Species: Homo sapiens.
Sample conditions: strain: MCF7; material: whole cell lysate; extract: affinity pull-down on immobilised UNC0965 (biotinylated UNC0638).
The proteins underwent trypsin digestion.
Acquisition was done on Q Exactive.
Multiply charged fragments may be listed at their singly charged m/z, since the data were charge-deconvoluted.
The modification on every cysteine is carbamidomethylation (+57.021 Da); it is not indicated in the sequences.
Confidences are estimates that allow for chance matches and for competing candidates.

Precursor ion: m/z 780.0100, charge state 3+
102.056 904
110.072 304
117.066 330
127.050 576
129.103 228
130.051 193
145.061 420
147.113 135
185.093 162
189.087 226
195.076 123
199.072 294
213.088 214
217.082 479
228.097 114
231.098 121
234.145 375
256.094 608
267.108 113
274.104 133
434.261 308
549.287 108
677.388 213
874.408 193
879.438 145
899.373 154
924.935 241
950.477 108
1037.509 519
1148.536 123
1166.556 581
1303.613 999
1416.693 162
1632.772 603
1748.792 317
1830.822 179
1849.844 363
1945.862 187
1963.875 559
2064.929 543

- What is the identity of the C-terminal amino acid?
  K (lysine).

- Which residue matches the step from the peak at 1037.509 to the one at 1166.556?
  Measured gap 129.047 versus residue mass 129.043: a match to glutamate (E).

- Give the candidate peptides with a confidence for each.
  {"GSETDTDSEIHESASDKDSLSK": "99%"}

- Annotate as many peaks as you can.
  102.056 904 Imm-E
110.072 304 Imm-H
117.066 330 a2
127.050 576 b2-H2O
129.103 228 y1-H2O
130.051 193 ?
145.061 420 b2
147.113 135 y1
185.093 162 ?
189.087 226 int. SE-CO
195.076 123 ?
199.072 294 int. SE-H2O
213.088 214 int. ET-H2O
217.082 479 int. SE
228.097 114 ?
231.098 121 int. ET
234.145 375 y2
256.094 608 b3-H2O
267.108 113 int. HE
274.104 133 b3
434.261 308 y4
549.287 108 y5
677.388 213 y6
874.408 193 y16^2
879.438 145 y8
899.373 154 ?
924.935 241 y17^2
950.477 108 y9
1037.509 519 y10
1148.536 123 y11-H2O
1166.556 581 y11
1303.613 999 y12
1416.693 162 y13
1632.772 603 y15
1748.792 317 ?
1830.822 179 y17-H2O
1849.844 363 ?
1945.862 187 y18-H2O
1963.875 559 y18
2064.929 543 y19

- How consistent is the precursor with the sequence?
  A theoretical m/z of 780.0103 puts the error at -0.4 ppm.

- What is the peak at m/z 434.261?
  Ion y4 is the peak at m/z 434.261: the last 4 residues (SLSK), charge 1+.

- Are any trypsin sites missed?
  Yes, 1: after K17.

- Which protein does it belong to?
  Protein PRRC2C (PRRC2C, Q9Y520), residues 1262 to 1283.